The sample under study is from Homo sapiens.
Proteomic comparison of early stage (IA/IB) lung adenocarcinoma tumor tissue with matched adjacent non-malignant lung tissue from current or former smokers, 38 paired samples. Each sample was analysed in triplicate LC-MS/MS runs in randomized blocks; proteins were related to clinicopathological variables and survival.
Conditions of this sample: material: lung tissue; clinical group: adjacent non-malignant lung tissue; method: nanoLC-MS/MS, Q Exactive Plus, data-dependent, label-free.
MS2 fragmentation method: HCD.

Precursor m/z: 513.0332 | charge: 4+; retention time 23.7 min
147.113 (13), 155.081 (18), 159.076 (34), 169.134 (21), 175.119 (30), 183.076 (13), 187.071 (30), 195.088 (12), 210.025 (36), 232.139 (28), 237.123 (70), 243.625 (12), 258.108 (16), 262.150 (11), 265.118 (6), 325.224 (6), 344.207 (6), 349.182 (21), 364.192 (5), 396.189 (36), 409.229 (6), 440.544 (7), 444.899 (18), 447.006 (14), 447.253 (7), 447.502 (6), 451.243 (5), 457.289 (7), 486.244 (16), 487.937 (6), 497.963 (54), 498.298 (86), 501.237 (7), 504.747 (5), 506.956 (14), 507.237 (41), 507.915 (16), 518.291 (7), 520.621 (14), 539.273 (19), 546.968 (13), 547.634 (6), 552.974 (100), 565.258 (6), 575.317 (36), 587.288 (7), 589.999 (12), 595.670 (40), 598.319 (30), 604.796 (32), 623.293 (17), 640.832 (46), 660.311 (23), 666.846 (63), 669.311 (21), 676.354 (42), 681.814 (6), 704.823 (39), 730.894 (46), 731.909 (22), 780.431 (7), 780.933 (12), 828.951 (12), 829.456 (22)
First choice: TYKPVKHGRPGIGATHSSR
Est. probability: 99%
PTMs: none
Chemical formula: C89H145N31O25
Calculated monoisotopic mass: 2048.1028 Da
Intensity explained: 41%
Bonds covered: 11 of 18
Source protein: Small ribosomal subunit protein uS19 (RPS15, P62841)
Protein positions: 122-140
Protein's organism: Homo sapiens
Neutral mass: 2048.104 Da
Order not fixed by the main ion series: T1-Y2, G8-A14
Annotation: 175.119 = y1 | 237.123 = a2 | 243.625 = y4^2+ | 262.150 = y2 | 265.118 = b2 | 325.224 = int(KPV) | 349.182 = y3 | 444.899 = y13^3+ | 447.006 = y17^4+ | 447.253 = b8-18^2+ | 486.244 = y4 | 520.621 = y15^3+ | 552.974 = y16^3+ | 587.288 = y5 | 595.670 = y17^3+ | 598.319 = y12^2+ | 666.846 = y13^2+ | 730.894 = y14^2+ | 731.909 = b14^2+ | 780.431 = y15^2+ | 780.933 = y15^2+ 13C | 828.951 = y16^2+ | 829.456 = y16^2+ 13C